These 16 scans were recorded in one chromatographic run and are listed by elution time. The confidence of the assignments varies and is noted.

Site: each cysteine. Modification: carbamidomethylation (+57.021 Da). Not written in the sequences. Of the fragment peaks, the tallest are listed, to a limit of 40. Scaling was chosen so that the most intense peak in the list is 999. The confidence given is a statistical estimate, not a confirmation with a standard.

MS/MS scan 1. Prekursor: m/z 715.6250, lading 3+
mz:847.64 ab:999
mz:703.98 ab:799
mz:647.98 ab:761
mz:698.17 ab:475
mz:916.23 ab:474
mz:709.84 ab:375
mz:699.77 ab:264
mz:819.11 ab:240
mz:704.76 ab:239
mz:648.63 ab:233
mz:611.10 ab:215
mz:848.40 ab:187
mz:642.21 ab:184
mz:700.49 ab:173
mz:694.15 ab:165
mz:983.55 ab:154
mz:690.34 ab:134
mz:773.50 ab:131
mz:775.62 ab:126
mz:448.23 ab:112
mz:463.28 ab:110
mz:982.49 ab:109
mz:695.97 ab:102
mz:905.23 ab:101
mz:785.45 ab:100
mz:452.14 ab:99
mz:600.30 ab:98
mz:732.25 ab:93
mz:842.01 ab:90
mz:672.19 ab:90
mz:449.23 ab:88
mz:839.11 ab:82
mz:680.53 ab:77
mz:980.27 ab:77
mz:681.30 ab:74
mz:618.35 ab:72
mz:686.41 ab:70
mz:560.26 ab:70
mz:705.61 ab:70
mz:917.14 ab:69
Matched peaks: nothing assigned
Possible sequences: no reliable match
Neutral mass: 2143.853 Da

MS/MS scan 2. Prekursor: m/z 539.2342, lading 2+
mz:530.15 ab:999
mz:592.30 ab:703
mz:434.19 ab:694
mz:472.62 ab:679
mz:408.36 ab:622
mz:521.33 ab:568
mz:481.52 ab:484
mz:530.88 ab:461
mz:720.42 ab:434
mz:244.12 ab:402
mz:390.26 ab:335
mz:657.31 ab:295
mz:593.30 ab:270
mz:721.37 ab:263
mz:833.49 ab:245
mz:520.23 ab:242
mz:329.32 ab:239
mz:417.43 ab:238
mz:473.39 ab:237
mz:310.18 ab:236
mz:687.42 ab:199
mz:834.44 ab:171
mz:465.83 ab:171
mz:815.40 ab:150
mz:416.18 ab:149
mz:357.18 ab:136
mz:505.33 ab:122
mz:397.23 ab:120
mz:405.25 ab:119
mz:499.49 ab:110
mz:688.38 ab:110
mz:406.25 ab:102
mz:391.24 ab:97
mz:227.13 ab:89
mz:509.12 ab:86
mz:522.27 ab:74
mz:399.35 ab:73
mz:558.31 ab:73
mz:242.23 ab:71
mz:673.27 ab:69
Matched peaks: 405.25 [y3]; 520.23 [y4]; 657.31 [y5]; 329.32 [y5(2+)]; 815.40 [y7]; 408.36 [y7(2+)]; 465.83 [y8(2+)]; 558.31 [b5]; 673.27 [b6]; 399.35 [y7-18(2+)]; 530.15 [p-18(2+)]
Possible sequences:
- FDSAHDTER - 99%
Neutral mass: 1076.454 Da

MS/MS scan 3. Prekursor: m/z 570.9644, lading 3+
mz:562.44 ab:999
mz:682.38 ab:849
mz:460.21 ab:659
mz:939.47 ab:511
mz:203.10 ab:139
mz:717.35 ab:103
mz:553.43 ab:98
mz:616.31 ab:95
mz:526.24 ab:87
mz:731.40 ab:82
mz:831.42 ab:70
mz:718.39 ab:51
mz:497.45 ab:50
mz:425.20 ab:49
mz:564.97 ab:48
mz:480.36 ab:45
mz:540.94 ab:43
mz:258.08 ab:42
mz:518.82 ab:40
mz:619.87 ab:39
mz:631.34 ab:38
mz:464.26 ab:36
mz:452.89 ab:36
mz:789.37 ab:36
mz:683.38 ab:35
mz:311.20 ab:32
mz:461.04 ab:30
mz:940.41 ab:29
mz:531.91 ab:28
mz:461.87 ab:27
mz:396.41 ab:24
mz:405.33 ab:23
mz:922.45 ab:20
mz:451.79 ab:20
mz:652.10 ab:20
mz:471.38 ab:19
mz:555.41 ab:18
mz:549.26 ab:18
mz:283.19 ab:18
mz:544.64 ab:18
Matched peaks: 203.10 [y3(2+)]; 631.34 [y5]; 789.37 [y7]; 922.45 [b8]; 497.45 [b9(2+)]; 540.94 [b10(2+)]; 396.41 [b7-18(2+)]; 452.89 [b8-18(2+)]
Possible sequences:
- VRESHVTLASPEETR - 85%
Neutral mass: 1709.871 Da

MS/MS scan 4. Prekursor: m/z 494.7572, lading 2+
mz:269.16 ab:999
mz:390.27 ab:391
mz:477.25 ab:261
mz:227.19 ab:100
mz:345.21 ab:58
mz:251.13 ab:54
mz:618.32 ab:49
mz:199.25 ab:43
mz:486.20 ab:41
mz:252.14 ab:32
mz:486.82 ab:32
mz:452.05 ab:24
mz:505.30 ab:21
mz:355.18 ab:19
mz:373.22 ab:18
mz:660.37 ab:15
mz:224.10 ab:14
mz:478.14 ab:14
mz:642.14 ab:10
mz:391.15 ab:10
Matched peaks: nothing assigned
Possible sequences:
- DGGVEAIATR - 60%
Neutral mass: 987.500 Da

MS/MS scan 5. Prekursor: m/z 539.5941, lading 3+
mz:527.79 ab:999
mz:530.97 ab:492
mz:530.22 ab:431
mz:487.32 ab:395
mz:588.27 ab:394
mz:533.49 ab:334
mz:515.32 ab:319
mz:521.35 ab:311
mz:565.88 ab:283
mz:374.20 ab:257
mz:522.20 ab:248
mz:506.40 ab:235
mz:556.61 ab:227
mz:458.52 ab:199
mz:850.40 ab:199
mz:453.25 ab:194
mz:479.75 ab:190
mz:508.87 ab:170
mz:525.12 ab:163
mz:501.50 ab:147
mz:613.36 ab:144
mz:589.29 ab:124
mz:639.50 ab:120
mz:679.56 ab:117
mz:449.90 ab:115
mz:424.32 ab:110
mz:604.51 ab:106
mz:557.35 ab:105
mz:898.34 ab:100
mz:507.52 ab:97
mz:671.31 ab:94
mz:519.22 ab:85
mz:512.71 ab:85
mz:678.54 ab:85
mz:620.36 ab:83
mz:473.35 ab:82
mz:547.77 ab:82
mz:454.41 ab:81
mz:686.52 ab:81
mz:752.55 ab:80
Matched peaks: 374.20 [y3]; 487.32 [y4]; 588.27 [y5]; 515.32 [b8(2+)]; 565.88 [b9(2+)]; 686.52 [b11(2+)]; 506.40 [b8-18(2+)]; 589.29 [y5 isotope]
Possible sequences:
- EQ[Deamidated]HDQYNLTIQAR - 40%
- EQHDQYN[Deamidated]LTIQAR - 35%
- EQHDQ[Deamidated]YNLTIQAR - 15%
Neutral mass: 1615.760 Da

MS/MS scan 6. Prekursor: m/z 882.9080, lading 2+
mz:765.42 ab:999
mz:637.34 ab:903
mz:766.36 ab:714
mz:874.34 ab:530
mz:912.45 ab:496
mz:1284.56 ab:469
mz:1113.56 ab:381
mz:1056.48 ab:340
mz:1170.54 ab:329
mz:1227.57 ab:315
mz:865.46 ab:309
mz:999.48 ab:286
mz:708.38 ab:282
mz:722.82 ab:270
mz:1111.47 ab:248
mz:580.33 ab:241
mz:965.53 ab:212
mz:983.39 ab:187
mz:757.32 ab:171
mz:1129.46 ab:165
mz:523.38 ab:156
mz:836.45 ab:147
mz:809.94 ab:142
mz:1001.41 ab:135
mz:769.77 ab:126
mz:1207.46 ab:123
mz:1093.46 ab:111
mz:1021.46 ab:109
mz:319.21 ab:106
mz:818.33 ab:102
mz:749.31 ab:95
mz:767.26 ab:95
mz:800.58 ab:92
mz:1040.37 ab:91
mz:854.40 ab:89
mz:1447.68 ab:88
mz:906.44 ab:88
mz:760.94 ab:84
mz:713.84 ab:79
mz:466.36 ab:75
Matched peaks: 906.44 [y8]; 1021.46 [y9]; 1207.46 [y10]; 769.77 [y13(2+)]; 1093.46 [b9]; 809.94 [b14(2+)]; 760.94 [y13-18(2+)]; 874.34 [p-18(2+)]
Possible sequences:
- IIETTWDYASDHGEK - 90%
Neutral mass: 1763.801 Da

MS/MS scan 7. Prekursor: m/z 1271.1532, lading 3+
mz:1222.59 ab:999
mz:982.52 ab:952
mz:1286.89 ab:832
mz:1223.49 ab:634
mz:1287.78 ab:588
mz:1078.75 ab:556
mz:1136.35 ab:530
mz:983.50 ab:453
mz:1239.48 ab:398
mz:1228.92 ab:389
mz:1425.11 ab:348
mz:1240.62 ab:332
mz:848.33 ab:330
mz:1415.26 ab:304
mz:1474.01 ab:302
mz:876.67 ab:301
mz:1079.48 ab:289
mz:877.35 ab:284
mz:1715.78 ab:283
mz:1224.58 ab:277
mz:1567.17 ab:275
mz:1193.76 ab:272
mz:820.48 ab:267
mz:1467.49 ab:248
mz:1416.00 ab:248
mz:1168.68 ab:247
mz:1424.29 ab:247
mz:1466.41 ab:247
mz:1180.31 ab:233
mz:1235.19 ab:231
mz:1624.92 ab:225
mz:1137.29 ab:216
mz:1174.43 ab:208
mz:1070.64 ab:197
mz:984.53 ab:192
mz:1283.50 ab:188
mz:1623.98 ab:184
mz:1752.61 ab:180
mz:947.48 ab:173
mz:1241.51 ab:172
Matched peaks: 876.67 [y8]; 1222.59 [y11]; 1466.41 [y13]; 877.35 [y16(2+)]; 1136.35 [y20(2+)]; 1193.76 [y21(2+)]; 1286.89 [y23(2+)]; 1424.29 [y25(2+)]; 1474.01 [y26(2+)]; 1567.17 [y27(2+)]; 1623.98 [y28(2+)]; 1180.31 [y30(3+)]; 1239.48 [b9]; 848.33 [b6-17]; 947.48 [b7-17]; 1228.92 [b20-18(2+)]; 1078.75 [y19(2+) or b17-18(2+)]; 1223.49 [y11 isotope]; 1240.62 [b9 isotope]; 1467.49 [y13 isotope]
Possible sequences:
- CIYQNWVCDGEDDCKDN[Deamidated]GDEDGCESGPHDVHK - 55%
Neutral mass: 3810.438 Da

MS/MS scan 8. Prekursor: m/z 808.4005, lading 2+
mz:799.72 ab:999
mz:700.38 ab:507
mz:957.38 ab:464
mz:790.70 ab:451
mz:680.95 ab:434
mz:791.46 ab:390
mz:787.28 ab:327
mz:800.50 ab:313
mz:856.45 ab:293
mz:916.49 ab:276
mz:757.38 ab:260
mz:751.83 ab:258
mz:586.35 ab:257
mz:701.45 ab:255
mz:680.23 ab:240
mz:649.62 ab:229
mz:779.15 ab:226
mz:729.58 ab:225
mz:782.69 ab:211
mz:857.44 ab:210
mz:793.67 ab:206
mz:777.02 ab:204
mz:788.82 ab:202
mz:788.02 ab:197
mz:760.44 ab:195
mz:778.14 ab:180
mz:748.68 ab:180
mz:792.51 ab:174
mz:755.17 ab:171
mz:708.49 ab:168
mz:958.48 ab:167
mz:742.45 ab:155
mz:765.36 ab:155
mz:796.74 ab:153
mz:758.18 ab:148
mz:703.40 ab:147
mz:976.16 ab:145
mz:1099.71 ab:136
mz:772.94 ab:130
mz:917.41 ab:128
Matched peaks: 586.35 [y6]; 700.38 [y7]; 856.45 [y9]; 957.38 [y10]; 760.44 [b7]; 916.49 [b9]; 742.45 [b7-18]; 799.72 [p-18(2+)]; 701.45 [y7 isotope]; 917.41 [b9 isotope]; 958.48 [y10 isotope]
Possible sequences:
- VSDEN[Deamidated]LTGVNPAAATR - 80%
Neutral mass: 1614.786 Da

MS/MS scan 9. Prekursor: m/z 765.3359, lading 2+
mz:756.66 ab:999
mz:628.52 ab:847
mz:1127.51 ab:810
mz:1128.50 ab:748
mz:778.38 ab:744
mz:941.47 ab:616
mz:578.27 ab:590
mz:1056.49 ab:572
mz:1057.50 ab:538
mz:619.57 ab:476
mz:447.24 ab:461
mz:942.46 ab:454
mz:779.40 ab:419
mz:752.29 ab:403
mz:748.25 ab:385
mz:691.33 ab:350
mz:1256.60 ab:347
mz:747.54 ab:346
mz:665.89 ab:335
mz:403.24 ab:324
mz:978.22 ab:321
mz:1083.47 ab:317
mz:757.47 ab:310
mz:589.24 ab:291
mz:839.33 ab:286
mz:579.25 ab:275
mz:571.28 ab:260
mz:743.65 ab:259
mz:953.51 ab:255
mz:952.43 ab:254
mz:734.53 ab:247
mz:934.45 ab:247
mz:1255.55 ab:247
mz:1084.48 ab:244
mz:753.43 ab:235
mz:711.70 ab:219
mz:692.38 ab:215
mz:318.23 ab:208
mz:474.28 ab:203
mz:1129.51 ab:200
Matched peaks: 318.23 [y3]; 447.24 [y4]; 578.27 [y5]; 691.33 [y6]; 778.38 [y7]; 941.47 [y8]; 1056.49 [y9]; 1127.51 [y10]; 1256.60 [y11]; 403.24 [b3]; 474.28 [b4]; 589.24 [b5]; 752.29 [b6]; 839.33 [b7]; 952.43 [b8]; 1083.47 [b9]; 571.28 [b5-18]; 934.45 [b8-18]; 756.66 [p-18(2+)]; 579.25 [y5 isotope]; 753.43 [b6 isotope]; 779.40 [y7 isotope]; 942.46 [y8 isotope]; 1084.48 [b9 isotope]
Possible sequences:
- CIQ[Deamidated]AN[Deamidated]YSLMENGK - 95%
Neutral mass: 1528.657 Da

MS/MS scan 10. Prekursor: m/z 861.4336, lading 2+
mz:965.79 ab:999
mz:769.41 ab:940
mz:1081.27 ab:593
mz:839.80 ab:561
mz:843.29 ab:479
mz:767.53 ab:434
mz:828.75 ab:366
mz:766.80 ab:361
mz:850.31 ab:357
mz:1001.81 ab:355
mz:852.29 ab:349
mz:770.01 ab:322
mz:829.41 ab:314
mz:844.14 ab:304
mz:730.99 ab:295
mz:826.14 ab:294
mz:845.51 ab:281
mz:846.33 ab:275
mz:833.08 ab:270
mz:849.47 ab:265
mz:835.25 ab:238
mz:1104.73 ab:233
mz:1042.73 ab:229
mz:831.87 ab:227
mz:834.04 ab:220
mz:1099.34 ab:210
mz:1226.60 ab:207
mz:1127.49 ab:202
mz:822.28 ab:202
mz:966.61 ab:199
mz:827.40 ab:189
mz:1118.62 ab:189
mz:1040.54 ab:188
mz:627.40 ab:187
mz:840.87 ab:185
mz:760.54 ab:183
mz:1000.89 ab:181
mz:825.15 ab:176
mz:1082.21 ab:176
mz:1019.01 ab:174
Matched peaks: 1040.54 [y9]; 1127.49 [y10]; 1226.60 [y11]; 769.41 [y14(2+)]; 826.14 [y15(2+)]; 852.29 [p-18(2+)]
Possible sequences:
- AIPTIVSDGN[Deamidated]TTFQEK - 40%
- AIPTIVSDGNTTFQ[Deamidated]EK - 20%
Neutral mass: 1720.853 Da

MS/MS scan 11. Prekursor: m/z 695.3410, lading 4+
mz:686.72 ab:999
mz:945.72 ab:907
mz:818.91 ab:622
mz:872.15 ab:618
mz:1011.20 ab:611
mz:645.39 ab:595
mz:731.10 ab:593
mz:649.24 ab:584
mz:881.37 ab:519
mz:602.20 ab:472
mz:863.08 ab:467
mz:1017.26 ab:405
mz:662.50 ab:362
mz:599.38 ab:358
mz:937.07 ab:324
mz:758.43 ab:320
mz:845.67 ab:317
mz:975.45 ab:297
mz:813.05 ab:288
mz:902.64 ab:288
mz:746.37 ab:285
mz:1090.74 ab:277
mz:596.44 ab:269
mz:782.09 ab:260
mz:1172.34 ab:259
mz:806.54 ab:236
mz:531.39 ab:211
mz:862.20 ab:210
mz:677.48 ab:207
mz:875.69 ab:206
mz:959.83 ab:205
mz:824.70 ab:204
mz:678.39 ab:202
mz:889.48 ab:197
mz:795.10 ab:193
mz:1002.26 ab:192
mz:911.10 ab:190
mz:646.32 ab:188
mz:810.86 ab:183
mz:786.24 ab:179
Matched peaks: 531.39 [y4]; 645.39 [y5]; 758.43 [y6]; 889.48 [y7]; 662.50 [y11(2+)]; 731.10 [y12(2+)]; 795.10 [y13(2+)]; 845.67 [y14(2+)]; 902.64 [y15(2+)]; 602.20 [y15(3+)]; 1017.26 [y17(2+)]; 1090.74 [y18(2+)]; 1172.34 [y19(2+)]; 782.09 [y19(3+)]; 824.70 [y20(3+)]; 881.37 [y22(3+)]; 599.38 [b5]; 746.37 [b6]; 975.45 [b8]; 872.15 [b15(2+)]; 945.72 [b16(2+)]; 1011.20 [b17(2+)]; 806.54 [b14-18(2+)]; 646.32 [y5 isotope]
Possible sequences:
- HGIQYFNN[Deamidated]NTQHSSLFMLNEVKR - 60%
- HGIQYFN[Deamidated]NNTQHSSLFMLNEVKR - 25%
- HGIQYFNNN[Deamidated]TQHSSLFMLNEVKR - 10%
Neutral mass: 2777.335 Da

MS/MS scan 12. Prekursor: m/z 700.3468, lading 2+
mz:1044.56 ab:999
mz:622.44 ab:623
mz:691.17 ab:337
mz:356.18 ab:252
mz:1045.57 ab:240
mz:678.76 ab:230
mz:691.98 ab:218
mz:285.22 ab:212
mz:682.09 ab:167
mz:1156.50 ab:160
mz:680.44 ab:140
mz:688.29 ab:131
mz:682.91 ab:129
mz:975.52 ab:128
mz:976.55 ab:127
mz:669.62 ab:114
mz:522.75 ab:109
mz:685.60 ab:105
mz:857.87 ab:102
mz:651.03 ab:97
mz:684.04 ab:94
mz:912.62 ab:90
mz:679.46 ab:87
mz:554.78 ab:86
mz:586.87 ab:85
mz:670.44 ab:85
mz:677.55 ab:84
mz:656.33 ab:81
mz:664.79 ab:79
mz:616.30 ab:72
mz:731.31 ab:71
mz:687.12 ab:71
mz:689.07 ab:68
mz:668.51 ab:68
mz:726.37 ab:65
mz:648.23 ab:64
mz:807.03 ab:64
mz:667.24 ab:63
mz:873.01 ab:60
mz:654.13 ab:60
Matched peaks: 616.30 [y5]; 731.31 [y6]; 1044.56 [y9]; 522.75 [y9(2+)]; 586.87 [y11(2+)]; 622.44 [y12(2+)]; 285.22 [b3]; 356.18 [b4]; 669.62 [b7]; 1156.50 [b11]; 691.17 [p-18(2+)]; 1045.57 [y9 isotope]
Possible sequences:
- [Carbamyl]-LAGAPSEDPQFPK - 90%
Neutral mass: 1398.679 Da

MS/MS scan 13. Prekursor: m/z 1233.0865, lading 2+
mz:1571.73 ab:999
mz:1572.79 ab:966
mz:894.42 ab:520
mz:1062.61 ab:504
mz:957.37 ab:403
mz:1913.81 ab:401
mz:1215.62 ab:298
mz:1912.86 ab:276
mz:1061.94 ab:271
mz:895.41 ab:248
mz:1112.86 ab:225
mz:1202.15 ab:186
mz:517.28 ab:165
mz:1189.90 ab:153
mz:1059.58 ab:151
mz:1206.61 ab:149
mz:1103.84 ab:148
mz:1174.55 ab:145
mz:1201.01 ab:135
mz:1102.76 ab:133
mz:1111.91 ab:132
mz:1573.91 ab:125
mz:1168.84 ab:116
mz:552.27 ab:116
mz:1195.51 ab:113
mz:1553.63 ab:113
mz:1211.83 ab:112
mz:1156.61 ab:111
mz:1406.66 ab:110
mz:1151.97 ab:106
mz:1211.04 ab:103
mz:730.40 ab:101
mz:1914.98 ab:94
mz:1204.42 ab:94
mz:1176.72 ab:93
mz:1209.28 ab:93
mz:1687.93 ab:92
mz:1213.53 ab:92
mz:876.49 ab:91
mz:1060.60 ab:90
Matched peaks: 730.40 [y6]; 1059.58 [y9]; 1174.55 [y10]; 1571.73 [y13]; 1912.86 [y16]; 957.37 [y16(2+)]; 1061.94 [y18(2+)]; 1112.86 [y19(2+)]; 1204.42 [y21(2+)]; 894.42 [b9]; 1406.66 [b13]; 876.49 [b9-18]; 895.41 [b9 isotope]; 1060.60 [y9 isotope]; 1572.79 [y13 isotope]; 1913.81 [y16 isotope]
Possible sequences:
- GPSTPLPEDPNWN[Deamidated]VTEFHTTPK - 85%
Neutral mass: 2464.158 Da

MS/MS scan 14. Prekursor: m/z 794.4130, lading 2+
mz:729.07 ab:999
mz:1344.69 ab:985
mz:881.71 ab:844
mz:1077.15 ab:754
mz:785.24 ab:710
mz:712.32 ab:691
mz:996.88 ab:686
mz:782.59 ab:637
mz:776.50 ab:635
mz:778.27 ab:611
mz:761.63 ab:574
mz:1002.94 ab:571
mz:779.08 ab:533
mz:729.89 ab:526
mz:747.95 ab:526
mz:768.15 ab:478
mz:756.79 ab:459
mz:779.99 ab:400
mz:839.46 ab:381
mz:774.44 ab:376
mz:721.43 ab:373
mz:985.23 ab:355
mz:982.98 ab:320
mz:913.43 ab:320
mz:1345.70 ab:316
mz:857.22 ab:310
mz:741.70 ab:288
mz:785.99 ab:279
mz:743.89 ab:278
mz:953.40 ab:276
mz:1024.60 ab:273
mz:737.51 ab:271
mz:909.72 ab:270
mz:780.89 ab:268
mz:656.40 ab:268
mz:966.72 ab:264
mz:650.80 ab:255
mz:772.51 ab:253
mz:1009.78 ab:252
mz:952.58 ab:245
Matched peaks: 1344.69 [b12]; 785.24 [p-18(2+)]; 1345.70 [b12 isotope]
Possible sequences:
- SLMLSYNAITHLPAG - 25%
Neutral mass: 1586.811 Da

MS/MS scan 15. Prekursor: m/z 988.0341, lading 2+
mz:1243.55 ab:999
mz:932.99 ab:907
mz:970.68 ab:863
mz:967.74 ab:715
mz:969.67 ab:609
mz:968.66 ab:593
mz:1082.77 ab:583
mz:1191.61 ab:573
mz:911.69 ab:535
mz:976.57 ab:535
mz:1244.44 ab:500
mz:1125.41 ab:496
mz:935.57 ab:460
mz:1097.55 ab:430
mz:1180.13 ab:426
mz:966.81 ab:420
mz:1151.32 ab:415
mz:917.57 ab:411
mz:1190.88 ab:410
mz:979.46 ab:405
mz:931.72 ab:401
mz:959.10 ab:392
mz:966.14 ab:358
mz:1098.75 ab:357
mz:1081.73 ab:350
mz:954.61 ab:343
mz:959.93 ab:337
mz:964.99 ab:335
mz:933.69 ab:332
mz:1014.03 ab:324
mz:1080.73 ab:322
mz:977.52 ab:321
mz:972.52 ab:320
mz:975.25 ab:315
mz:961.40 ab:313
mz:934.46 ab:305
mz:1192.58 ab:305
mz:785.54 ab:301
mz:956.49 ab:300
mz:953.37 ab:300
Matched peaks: nothing assigned
Possible sequences: no confident match
Neutral mass: 1974.054 Da

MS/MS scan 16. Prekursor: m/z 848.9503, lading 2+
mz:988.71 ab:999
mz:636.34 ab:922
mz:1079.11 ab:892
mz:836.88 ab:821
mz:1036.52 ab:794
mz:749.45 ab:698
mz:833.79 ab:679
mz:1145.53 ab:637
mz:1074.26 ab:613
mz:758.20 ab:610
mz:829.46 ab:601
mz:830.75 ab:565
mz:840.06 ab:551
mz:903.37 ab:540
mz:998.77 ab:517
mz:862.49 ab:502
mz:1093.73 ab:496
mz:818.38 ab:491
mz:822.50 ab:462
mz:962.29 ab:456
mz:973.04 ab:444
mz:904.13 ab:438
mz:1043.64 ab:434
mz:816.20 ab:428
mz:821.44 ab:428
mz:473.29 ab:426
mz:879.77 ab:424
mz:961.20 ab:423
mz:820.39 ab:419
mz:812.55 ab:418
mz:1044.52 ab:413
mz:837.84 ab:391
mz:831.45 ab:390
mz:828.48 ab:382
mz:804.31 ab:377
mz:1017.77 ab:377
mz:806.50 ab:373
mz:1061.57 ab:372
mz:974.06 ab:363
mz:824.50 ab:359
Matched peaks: 473.29 [y4]; 636.34 [y5]; 749.45 [y6]; 862.49 [y7]; 1061.57 [b9]; 840.06 [p-18(2+)]
Possible sequences:
- YNTLDDLLLYINAR - 70%
Neutral mass: 1695.886 Da

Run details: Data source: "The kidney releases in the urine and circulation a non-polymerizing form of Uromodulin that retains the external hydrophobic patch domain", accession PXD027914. organism=Homo sapiens. The sample: method: Orbitrap Fusion Lumos, trypsin digest, CID. Proteins were proteolysed with trypsin. Fragmentation was carried out by CID. Fragment masses are of low resolution, good to about 0.5 m/z.